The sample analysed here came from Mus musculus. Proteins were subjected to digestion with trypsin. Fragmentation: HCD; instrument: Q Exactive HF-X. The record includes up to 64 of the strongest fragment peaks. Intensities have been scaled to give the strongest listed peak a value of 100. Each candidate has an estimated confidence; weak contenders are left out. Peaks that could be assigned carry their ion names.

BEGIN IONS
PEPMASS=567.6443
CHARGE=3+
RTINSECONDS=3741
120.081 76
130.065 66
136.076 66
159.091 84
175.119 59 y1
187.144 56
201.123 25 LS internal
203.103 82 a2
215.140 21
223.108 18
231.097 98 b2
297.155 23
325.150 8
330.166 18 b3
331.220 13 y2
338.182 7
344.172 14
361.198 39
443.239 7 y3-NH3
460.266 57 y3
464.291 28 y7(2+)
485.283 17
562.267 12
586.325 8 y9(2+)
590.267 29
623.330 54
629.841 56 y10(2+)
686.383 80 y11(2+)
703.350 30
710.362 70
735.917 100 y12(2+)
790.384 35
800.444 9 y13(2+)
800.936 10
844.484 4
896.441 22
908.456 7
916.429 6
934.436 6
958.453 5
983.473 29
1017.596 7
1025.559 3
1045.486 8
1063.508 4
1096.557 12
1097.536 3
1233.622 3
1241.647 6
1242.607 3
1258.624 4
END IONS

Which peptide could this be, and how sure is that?
TEVLSEDLLQIERR
Confidence in the match: secure, 99%
Likely co-fragmented peptide: EGGVQHISWSYVWR (3+, m/z 568.61): 361.198: y2, 623.330: y4, 710.362: y5, 896.441: y6, 983.473: y7, 1096.557: y8, 1233.622: y9